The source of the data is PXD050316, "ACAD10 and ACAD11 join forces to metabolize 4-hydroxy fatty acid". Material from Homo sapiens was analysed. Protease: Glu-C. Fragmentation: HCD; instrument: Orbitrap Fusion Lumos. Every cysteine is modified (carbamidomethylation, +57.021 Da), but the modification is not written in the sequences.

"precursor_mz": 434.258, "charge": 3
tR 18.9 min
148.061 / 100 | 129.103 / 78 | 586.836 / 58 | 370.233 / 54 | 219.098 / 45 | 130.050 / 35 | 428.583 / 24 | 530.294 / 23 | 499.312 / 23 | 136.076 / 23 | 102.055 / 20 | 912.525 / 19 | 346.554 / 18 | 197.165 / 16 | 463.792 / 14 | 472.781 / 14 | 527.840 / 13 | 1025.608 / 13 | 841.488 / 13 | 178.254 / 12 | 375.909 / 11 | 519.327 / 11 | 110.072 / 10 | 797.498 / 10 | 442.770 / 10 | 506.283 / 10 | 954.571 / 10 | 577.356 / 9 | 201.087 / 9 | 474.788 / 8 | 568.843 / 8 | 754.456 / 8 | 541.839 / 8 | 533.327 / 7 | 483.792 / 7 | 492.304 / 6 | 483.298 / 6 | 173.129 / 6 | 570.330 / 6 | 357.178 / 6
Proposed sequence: KLDQLRKTVAE, 99%
Modified residues: none
Formula: C56H101N17O18
Calculated monoisotopic mass: 1299.7510 Da
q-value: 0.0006
Species: Homo sapiens
Order not fixed by the main ion series: Q4-R6, K7-T8
Assignments: immonium E (102.055); y1-H2O (130.050); y1 (148.061); y2-H2O (201.087); y2 (219.098); internal LDQ (357.178); precursor-NH3 3+ (428.583); y8 2+ (472.781); b8-H2O 2+ (483.298); b8-NH3 2+ (483.792); b8 2+ (492.304); y9 2+ (530.294); b9-NH3 2+ (533.327); b9 2+ (541.839); b10-NH3 2+ (568.843); b10 2+ (577.356); y10 2+ (586.836); b6 (754.456)